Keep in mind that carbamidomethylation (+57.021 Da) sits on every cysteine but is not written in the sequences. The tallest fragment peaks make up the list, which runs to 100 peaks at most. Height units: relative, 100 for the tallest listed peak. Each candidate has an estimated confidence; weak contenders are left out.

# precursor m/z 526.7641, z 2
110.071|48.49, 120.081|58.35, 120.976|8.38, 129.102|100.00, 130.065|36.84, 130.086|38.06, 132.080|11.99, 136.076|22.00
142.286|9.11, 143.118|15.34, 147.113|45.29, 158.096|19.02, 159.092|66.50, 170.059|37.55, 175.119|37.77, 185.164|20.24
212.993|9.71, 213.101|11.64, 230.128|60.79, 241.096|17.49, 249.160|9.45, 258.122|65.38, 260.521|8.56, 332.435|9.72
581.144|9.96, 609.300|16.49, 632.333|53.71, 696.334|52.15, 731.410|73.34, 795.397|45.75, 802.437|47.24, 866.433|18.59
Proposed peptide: WAVSSVM[+15.9949]TR
Chance of being right: 99%
Modifications: oxidation on M7
Calculated mass: 1051.5121 Da
Precursor mass error: +1.5 ppm
Explained intensity: 43%
Bonds covered: 5 of 8
From protein: Actin-histidine N-methyltransferase (SETD3, Q86TU7)
Location: 246-254
Organism: Homo sapiens
Observed mass: 1051.514 Da
Peak identities:
159.092 imm W
175.119 y1
230.128 a2
258.122 b2
609.300 y5
632.333 y6-CH4SO
696.334 y6
795.397 y7
802.437 y8-CH4SO
866.433 y8

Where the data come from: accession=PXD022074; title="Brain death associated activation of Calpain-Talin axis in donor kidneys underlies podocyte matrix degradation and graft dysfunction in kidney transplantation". The sample was sourced from Homo sapiens. Recorded for this sample: run type: fraction series; material: kidney cortex biopsy, pooled; fraction: gel slice 11. Protease: trypsin. The mass spectrometer was Q Exactive HF.